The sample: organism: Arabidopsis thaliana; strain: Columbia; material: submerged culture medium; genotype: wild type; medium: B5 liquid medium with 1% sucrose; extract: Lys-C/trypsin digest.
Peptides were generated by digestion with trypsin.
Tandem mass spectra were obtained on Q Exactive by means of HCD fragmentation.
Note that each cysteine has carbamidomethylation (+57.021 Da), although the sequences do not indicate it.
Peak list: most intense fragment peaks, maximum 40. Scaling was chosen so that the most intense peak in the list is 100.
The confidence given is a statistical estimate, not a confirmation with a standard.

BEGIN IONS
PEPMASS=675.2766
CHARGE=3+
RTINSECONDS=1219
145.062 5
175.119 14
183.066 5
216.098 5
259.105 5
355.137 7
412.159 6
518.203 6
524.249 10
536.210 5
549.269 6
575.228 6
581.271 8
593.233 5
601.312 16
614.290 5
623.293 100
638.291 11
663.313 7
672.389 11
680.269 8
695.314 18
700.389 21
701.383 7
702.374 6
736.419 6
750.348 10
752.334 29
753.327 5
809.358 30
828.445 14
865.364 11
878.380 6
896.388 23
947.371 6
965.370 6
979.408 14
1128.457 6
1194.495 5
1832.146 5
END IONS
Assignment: SGGGGGYSGGGGGGYSGGGGGGYER
Match confidence: 0.98
Also possible: none close
Calculated mass: 2022.8052 Da
Error: +1.4 ppm
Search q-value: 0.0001
Source protein: Glycine-rich RNA-binding protein 8 (RBG8, Q03251)
Protein positions: 103-127
Precursor neutral mass: 2022.808 Da
Order not shown by the fragments: S1-G2, G5-Y7, S8-G9, G22-E24
Fragment annotation:
* 145.062 = b2
* 175.119 = y1
* 259.105 = b4
* 355.137 = b6-H2O
* 518.203 = b7-H2O
* 524.249 = y4
* 536.210 = b7
* 581.271 = y5
* 638.291 = y6
* 680.269 = b9
* 695.314 = y7
* 752.334 = y8
* 809.358 = y9
* 878.380 = y10-H2O
* 896.388 = y10
* 947.371 = b14-H2O
* 965.370 = b14